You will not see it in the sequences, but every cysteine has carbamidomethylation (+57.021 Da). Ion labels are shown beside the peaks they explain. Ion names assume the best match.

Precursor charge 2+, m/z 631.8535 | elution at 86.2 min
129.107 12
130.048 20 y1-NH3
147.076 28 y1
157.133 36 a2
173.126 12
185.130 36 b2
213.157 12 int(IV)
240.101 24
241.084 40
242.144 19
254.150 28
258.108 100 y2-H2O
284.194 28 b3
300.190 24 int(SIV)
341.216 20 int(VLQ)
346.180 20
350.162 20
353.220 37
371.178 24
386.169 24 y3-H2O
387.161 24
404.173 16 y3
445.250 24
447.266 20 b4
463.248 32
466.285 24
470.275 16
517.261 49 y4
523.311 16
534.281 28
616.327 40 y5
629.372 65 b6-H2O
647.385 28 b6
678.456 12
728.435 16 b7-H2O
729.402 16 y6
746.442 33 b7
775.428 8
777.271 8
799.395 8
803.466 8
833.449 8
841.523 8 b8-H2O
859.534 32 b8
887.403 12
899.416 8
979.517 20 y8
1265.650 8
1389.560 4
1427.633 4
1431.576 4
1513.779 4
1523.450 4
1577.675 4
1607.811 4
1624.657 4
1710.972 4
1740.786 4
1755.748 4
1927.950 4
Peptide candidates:
* AIVYSIVLQEQ (confident, 99%)
Modified residues: none | Elemental formula: C58H95N13O18 | Calculated monoisotopic mass: 1261.6918 Da | Backbone bonds with an ion: 8 of 10 | Termini: one end was not made by the enzyme | Residues whose order the peaks leave open: A1-I2, Q9-E10

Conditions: Experimental condition: organism: Hordeum vulgare; strain: Golden Promise; material: embryo; extract: phosphopeptide enrichment (HAMMOC, titania). The digest was prepared with trypsin. Measured on TripleTOF 5600.